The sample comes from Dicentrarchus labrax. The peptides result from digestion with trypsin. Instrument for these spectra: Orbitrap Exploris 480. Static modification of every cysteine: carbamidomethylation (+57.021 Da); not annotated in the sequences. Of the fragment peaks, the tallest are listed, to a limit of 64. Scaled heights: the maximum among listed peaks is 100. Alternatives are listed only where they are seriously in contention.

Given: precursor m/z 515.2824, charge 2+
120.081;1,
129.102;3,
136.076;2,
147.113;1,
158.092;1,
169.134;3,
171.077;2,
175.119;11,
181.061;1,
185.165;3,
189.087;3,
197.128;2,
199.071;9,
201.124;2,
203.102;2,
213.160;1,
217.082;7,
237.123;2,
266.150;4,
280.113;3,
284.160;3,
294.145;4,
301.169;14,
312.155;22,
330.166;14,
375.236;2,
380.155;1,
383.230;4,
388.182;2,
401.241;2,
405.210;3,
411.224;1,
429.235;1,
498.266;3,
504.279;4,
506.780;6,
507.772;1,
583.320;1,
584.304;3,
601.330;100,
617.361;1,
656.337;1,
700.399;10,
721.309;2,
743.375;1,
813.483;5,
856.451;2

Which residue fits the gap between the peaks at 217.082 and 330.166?
The two peaks differ by 113.084; this matches leucine or isoleucine (L/I), residue mass 113.084.

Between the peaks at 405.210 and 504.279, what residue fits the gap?
Taking the difference yields 99.069, in agreement with valine (V), residue mass 99.068.

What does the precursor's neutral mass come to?
A neutral mass of 1028.550 Da follows from (m/z − 1.00728) × 2.

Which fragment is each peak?
175.119 [y1 +R]; 405.210 [y3 +TE]; 504.279 [y4 +V]; 601.330 [y5 +P]; 301.169 [y5²⁺]; 700.399 [y6 +V]; 813.483 [y7 +L]; 217.082 [b2 +ES]; 330.166 [b3 +L]; 429.235 [b4 +V]; 158.092 [y1-NH3]; 388.182 [y3-NH3]; 583.320 [y5-H2O]; 584.304 [y5-NH3]; 199.071 [b2-H2O]; 312.155 [b3-H2O]; 411.224 [b4-H2O]; 189.087 [a2]; 401.241 [a4]; 169.134 [internal VP-CO]; 185.165 [internal LV-CO]; 197.128 [internal VP]; 201.124 [internal SL]; 213.160 [internal LV]

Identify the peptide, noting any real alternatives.
ESLVPVTER
Posterior probability: 0.99

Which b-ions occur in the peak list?
b2, b3 and b4.

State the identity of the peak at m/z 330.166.
The peak at m/z 330.166 is b3: the first 3 residues (ESL), charge 1+.

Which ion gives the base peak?
m/z 601.330 is due to y5, that is, the last 5 residues (PVTER), charge 1+.